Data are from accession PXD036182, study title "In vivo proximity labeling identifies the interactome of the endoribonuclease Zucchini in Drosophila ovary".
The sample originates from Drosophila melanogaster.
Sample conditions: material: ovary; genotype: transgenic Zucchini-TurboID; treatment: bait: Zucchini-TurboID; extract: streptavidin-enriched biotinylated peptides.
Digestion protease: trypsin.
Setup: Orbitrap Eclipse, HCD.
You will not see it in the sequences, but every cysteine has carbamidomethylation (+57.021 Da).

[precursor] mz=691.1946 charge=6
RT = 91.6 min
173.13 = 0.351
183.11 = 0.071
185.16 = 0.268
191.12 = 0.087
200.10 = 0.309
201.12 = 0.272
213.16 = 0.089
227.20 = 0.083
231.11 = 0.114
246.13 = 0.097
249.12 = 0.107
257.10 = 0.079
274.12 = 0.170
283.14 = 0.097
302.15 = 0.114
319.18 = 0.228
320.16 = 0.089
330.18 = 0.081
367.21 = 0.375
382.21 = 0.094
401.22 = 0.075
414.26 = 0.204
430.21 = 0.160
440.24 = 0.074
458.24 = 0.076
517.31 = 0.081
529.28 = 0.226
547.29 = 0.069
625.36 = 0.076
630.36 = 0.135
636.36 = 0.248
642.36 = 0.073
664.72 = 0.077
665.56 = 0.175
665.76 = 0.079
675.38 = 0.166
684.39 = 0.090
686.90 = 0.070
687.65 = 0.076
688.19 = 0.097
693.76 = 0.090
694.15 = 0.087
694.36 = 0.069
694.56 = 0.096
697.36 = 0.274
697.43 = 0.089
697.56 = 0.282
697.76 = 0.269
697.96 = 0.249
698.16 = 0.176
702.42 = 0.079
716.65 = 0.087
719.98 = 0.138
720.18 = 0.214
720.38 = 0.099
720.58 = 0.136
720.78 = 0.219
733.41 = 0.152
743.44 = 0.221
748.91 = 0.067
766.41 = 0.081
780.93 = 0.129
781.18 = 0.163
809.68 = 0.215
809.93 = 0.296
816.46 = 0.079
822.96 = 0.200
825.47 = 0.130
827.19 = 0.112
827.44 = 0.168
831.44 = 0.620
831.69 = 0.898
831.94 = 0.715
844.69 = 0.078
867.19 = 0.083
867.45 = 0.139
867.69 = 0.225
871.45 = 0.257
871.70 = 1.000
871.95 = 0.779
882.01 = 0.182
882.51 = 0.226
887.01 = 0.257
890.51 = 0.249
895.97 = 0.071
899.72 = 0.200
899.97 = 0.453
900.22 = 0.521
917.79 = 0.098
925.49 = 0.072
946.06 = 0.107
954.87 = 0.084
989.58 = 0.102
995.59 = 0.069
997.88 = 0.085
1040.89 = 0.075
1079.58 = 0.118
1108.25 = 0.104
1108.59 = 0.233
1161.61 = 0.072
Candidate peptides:
- AGAFTVLCSDEEEAARVMSQVKILIRGLYSNPPVHGAR	probable
Monoisotopic mass: 4141.1201 Da
Bonds covered: 14 of 37
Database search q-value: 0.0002
Precursor neutral mass: 4141.124 Da
Order not fixed by the main ion series: A1-A3, F4-V6, S9-D10, E13-Q20, L24-N31, P33-V34, H35-R38
Assignments: y7^2 at 367.21, b3 at 200.10, y6 at 636.36, y30^3 isotope at 1108.59, y16^2 isotope at 882.51, b6-H2O at 529.28, y16^2 at 882.01, b5-H2O at 430.21, y7 at 733.41, y15^2 at 825.47, y17^2 at 946.06, y30^3 at 1108.25, precursor-H2O^6 at 688.19, y27^3 at 997.88, y26^3 at 954.87, y15-H2O^2 at 816.46, y28^3 at 1040.89, y4 at 440.24, b7-H2O at 642.36, y31^3 at 1161.61, b6 at 547.29, y18^2 at 995.59